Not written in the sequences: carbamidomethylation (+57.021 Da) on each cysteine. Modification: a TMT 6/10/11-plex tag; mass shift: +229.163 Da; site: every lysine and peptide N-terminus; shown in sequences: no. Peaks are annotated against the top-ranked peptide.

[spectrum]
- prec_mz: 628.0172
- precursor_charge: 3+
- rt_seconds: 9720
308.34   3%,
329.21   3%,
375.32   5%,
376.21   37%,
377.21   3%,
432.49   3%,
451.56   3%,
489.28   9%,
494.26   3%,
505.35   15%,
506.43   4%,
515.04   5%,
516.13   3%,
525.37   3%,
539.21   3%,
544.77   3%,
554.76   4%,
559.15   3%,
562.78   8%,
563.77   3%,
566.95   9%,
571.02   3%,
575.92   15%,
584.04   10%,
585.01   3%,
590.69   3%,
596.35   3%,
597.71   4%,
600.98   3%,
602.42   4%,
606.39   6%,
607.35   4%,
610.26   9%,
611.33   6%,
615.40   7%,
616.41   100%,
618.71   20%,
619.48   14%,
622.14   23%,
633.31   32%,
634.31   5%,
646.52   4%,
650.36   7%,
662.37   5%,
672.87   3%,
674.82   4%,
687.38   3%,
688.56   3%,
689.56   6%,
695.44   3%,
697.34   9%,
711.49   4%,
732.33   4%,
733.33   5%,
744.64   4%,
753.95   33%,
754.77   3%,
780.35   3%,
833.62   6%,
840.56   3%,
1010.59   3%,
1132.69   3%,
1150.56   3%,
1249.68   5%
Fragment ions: 376.21 y1; 505.35 y2; 633.31 y3; 833.62 y5; 697.34 y10 2+; 525.37 b7 2+; 1249.68 b9; 689.56 b10 2+; 615.40 y3-H2O; 566.95 b8-H2O 2+ or y8-H2O 2+; 575.92 y8 2+ or b8 2+; 616.41 b9-H2O 2+ or y3-NH3; 622.14 prec-H2O 3+; 506.43 y2 M+1; 634.31 y3 M+1
ID: FLIEMADTVQEK
Confidence: 99%
Modifications: only the fixed ones; Formula: C79[13C]8H142N16[15N]2O25S; Theoretical neutral mass: 1881.0323 Da; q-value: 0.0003; Protein match: Inactive phospholipase C-like protein 1 (PLCL1, Q15111); Position in protein: 980-991; Measured neutral mass: 1881.030 Da

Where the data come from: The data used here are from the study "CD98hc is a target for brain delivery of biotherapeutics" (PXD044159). The sample was taken from Homo sapiens. The protease here was trypsin. Recorded with CID fragmentation (instrument: Orbitrap Fusion). Fragment masses are of low resolution, good to about 0.5 m/z.